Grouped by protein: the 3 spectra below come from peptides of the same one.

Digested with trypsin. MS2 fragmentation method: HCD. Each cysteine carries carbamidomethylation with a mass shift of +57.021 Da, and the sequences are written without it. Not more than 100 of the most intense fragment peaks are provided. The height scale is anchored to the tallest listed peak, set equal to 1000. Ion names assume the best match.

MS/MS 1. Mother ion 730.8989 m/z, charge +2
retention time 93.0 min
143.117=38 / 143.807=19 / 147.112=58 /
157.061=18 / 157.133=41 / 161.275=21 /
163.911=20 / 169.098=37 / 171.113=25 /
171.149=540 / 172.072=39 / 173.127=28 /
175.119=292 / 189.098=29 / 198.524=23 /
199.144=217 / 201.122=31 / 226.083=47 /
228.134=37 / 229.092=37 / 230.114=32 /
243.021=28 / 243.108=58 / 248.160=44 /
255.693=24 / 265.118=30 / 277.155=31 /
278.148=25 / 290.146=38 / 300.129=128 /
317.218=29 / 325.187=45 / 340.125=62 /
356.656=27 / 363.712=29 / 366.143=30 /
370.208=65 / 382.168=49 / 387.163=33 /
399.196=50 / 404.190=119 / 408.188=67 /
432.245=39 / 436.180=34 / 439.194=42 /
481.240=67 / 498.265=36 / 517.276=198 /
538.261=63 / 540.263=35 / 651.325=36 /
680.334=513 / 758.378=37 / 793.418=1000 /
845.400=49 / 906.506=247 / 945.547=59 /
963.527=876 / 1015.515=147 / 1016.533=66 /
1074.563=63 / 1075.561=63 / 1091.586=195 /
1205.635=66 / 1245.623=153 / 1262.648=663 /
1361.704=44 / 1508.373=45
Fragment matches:
143.117 int(GI-CO)
171.113 int(GI)
171.149 a(2)
172.072 int(GN)
175.119 y(1)
199.144 b(2)
228.134 int(LN)
243.108 int(NQ)
277.155 int(IY)
290.146 y(2)
300.129 int(GNQ)
370.208 b(4)
387.163 y(3)-NH3
399.196 int(VGNQ)
404.190 y(3)
481.240 b(5)-NH3
498.265 b(5)
517.276 y(4)
538.261 b(6)-NH3
680.334 y(5)
793.418 y(6)
906.506 y(7)
963.527 y(8)
1074.563 y(9)-NH3
1075.561 y(9)-NH3+i
1091.586 y(9)
1205.635 y(10)
1245.623 y(11)-NH3
1262.648 y(11)
1361.704 y(12)
Best hit: VVGNQGIIYLNDR (high, 99%)

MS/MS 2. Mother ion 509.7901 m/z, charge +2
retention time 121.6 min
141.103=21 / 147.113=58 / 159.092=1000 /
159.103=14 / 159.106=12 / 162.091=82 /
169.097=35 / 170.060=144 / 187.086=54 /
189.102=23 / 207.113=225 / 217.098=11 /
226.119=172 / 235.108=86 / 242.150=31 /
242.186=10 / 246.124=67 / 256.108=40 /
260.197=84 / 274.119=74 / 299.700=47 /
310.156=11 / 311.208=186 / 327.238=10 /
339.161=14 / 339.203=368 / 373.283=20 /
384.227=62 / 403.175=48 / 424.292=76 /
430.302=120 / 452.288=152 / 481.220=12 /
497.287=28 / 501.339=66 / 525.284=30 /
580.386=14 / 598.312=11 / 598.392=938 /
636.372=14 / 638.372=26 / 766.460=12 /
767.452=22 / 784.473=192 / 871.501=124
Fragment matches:
141.103 int(PA-CO)
147.113 y(1)
159.092 imm W
169.097 int(PA)
207.113 a(2)
217.098 b(2)-H2O
226.119 int(PAG)
235.108 b(2)
242.150 int(AGL)
242.186 y(2)-H2O
246.124 int(SW-CO)
256.108 int(SW-H2O)
260.197 y(2)
274.119 int(SW)
299.700 y(6)(2+)
339.203 int(PAGL)
373.283 y(3)
384.227 y(7)-NH3(2+)
403.175 b(3)-H2O
430.302 y(4)
452.288 int(PAGLI)
501.339 y(5)
598.392 y(6)
767.452 y(7)-NH3
784.473 y(7)
871.501 y(8)
Best hit: FSWPAGLIK (high, 99%)

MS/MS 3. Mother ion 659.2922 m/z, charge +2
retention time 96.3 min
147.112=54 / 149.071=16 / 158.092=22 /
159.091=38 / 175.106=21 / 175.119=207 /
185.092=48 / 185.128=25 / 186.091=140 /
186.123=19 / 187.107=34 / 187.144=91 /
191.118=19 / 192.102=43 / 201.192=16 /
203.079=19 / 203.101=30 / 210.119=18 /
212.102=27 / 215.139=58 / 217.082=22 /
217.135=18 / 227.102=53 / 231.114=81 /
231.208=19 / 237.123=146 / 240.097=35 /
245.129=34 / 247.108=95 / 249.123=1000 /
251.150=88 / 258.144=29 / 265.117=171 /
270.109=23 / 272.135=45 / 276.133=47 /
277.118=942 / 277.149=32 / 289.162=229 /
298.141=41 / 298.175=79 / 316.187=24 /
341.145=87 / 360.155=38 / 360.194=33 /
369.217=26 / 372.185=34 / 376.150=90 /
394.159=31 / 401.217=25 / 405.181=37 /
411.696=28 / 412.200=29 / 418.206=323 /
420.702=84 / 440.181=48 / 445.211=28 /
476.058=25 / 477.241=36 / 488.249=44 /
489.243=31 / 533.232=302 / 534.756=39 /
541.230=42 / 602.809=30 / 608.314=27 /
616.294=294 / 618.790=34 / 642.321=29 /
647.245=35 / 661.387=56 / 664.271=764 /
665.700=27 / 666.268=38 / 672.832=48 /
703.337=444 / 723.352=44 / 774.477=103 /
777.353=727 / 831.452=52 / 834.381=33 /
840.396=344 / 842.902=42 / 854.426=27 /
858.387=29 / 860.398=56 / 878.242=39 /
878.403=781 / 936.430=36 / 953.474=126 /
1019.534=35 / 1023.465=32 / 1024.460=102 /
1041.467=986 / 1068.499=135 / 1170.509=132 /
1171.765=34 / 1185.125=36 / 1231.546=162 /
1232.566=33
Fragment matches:
158.092 y(1)-NH3
175.119 y(1)
187.144 int(TL-CO)
215.139 int(TL)
237.123 int(YT-CO)
247.108 int(YT-H2O)
249.123 a(2)
265.117 int(YT)
272.135 y(2)-NH3
277.118 b(2)
289.162 y(2)
376.150 int(EYT-H2O)
394.159 int(EYT)
418.206 y(3)
440.181 b(3)
533.232 y(4)
541.230 b(4)
647.245 y(5)-NH3
664.271 y(5)
777.353 y(6)
860.398 y(7)-H2O
878.403 y(7)
1023.465 y(8)-H2O
1041.467 y(8)
1170.509 y(9)
Best hit: FEYTLMDENR (high, 99%)
Another precursor seems to contribute: GAFEQTLYDLHSGASPER (3+), giving b(3) 276.133, y(3) 401.217, y(4) 488.249, y(7) 703.337, y(8) 840.396, y(9) 953.474

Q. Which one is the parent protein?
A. Uncharacterized protein (B9G79_07260, A0A1Z3N7F4, Bdellovibrio bacteriovorus).

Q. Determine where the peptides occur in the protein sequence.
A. FEYTLMDENR (45-54), FSWPAGLIK (85-93), VVGNQGIIYLNDR (206-218).

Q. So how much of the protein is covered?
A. Covered residues: 32/592 (5%).